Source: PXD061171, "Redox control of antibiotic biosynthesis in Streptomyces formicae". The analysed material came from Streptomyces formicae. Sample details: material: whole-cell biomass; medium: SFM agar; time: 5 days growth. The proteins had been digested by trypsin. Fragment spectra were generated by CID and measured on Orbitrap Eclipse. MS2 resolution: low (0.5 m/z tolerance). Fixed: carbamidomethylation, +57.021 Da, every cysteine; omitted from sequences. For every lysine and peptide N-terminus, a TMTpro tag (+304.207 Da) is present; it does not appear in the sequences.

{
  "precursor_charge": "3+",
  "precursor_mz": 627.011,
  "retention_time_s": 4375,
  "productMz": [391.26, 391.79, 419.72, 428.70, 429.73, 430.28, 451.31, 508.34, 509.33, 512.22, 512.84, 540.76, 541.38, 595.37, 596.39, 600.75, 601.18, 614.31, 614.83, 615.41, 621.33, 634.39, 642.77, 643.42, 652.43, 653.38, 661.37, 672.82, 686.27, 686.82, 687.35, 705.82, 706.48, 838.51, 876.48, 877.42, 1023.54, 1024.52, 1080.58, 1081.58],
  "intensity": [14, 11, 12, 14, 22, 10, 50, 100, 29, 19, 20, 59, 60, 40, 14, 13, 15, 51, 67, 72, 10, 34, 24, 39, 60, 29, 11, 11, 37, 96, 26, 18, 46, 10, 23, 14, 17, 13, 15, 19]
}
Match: VEGAGSAFGFGSGK, probability 99%
Mods: only the fixed ones | Formula: C72[13C]14H133N17[15N]4O25 | Monoisotopic mass: 1878.0133 Da | Share of listed intensity explained: 58% | Taxon: Streptomyces formicae
What each peak is: 429.73 b7-H2O(2+) | 451.31 y1 | 508.34 y2 | 509.33 y2 isotope | 512.22 b8(2+) | 540.76 b9(2+) | 595.37 y3 | 596.39 y3 isotope | 614.31 b10(2+) | 621.33 precursor-H2O(3+) | 642.77 b11(2+) | 652.43 y4 | 653.38 y4 isotope | 661.37 b4 | 686.82 b12(2+) | 705.82 b13-H2O(2+) | 838.51 y6-H2O | 876.48 b7 | 877.42 b7 isotope | 1023.54 b8 | 1024.52 b8 isotope | 1080.58 b9